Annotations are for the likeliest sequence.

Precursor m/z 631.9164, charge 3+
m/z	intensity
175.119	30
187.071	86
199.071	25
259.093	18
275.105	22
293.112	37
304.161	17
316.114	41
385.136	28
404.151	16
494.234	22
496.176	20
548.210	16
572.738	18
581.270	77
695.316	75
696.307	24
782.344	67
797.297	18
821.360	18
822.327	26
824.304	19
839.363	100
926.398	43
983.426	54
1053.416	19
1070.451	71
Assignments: 175.119 -> y1 +R | 304.161 -> y2 +E | 494.234 -> y3 +W(+3.99) | 581.270 -> y4 +S | 695.316 -> y5 +N | 782.344 -> y6 +S | 839.363 -> y7 +G | 926.398 -> y8 +S | 983.426 -> y9 +G | 1070.451 -> y10 +S | 824.304 -> b7 | 821.360 -> y7-H2O | 822.327 -> y7-NH3 | 1053.416 -> y10-NH3 | 199.071 -> b2-H2O | 385.136 -> b4-H2O | 187.071 -> int. GE | 259.093 -> int. EE | 275.105 -> int. EY-H2O | 293.112 -> int. EY | 316.114 -> int. GEE
Plausible peptides:
1. ESGEEYESGSGSNSW(+3.99)ER, probability 90%
Modifications: oxidation to kynurenine on W15
Formula: C75H108N22O36
Monoisotopic mass: 1892.7297 Da
Precursor mass error: -1.2 ppm
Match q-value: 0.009
Order not fixed by the main ion series: E1-E7

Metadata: Species in the dataset: Ramazzottius varieornatus and Hypsibius exemplaris. The sample: material: storage cells; treatment: starved 48 h. The digest was prepared with trypsin. The measurements used Orbitrap Exploris 480 as the mass spectrometer and HCD for fragmentation.